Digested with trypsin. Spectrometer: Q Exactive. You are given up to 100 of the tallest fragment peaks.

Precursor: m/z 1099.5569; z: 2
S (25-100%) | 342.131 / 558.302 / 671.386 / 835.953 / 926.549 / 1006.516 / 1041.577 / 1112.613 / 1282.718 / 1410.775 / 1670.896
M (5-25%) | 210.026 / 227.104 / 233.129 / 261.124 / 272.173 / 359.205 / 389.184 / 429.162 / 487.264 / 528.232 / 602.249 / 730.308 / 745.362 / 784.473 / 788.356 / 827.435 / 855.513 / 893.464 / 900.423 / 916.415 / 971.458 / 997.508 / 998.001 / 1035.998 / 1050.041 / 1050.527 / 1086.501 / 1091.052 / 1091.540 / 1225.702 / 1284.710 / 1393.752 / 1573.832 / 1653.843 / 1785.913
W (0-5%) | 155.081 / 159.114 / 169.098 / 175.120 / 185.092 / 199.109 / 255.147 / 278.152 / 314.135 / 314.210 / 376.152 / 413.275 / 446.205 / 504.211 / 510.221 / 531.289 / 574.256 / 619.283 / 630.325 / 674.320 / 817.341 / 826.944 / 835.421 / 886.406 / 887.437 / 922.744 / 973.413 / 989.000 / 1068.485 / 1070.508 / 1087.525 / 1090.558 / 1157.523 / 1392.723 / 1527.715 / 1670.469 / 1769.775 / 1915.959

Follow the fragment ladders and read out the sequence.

The precursor at m/z 1099.5569 with charge 2+ has a neutral mass of 2197.099 Da.

With water plus a proton (19.018) as the starting point, the y ladder from the C-terminus reads:
y1 175.120: +156.102 = R
y2 272.173: +97.053 = P
y3 359.205: +87.032 = S
y4 487.264: +128.059 = Q
y5 558.302: +71.038 = A
y6 671.386: +113.084 = L/I
y7 784.473: +113.087 = L/I
y8 855.513: +71.040 = A
y9 926.549: +71.036 = A
y10 1041.577: +115.028 = D
y11 1112.613: +71.036 = A
y12 1225.702: +113.089 = L/I
y13 1282.718: +57.016 = G
y14 1410.775: +128.057 = Q
y15 1573.832: +163.057 = Y
y16 1670.896: +97.064 = P
y17 1785.913: +115.017 = D
From the end of the y ladder to the whole peptide (MH+): 412.19 = unidentified residues

Take a proton (1.007) as the start and read the b series from the N-terminus:
b ion 528.232: +527.225 = unidentified residues
b ion 788.356: +260.124 = a gap that fits L/I + M(+15.99), or P + Y (order open)
b ion 916.415: +128.059 = Q
b ion 1086.501: +170.086 = a gap that fits A + V, or G + L/I (order open)

Result: <412.19>DPYQGLADAALLAQSPR, incomplete where a mass is shown. L = Leu or Ile.

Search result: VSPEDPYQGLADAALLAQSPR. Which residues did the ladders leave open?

Gap 412.19 -> VSPE (412.196)
Calculated mass 2197.102 Da; observed 2197.099 Da.

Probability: 0.99
Fragment ions: 1282.72 -> y13, 342.13 -> PED internal, 1006.52 -> y19^2, 1112.61 -> y11, 1670.90 -> y16, 558.30 -> y5, 1041.58 -> y10, 835.95 -> y16^2, 1410.78 -> y14, 926.55 -> y9, 671.39 -> y6, 1225.70 -> y12, 359.21 -> y3, 784.47 -> y7, 855.51 -> y8, 389.18 -> PYQ internal, 487.26 -> y4, 730.31 -> PEDPYQ internal, 272.17 -> y2, 227.10 -> PE internal, 429.16 -> SPED internal, 1785.91 -> y17, 998.00 -> y19-NH3^2, 1393.75 -> y14-NH3, 261.12 -> PY internal, 916.42 -> b8, 1573.83 -> y15, 528.23 -> b5, 827.44 -> y16-NH3^2, 1091.05 -> prec-NH3^2, 233.13 -> PY-CO internal, 1086.50 -> b10, 997.51 -> y19-H2O^2, 1050.04 -> y20^2, 602.25 -> PEDPY internal, 893.46 -> y17^2, 1653.84 -> y16-NH3, 788.36 -> b7, 314.14 -> SPE internal, 175.12 -> y1, 630.33 -> PYQGLA internal, 510.22 -> b5-H2O, 199.11 -> PE-CO internal, 826.94 -> y16-H2O^2, 504.21 -> DPYQ internal, 1090.56 -> prec-H2O^2, 446.21 -> PYQG internal, 376.15 -> DPY internal, 169.10 -> b2-H2O, 255.15 -> y2-NH3, 185.09 -> SP internal, 159.11 -> a2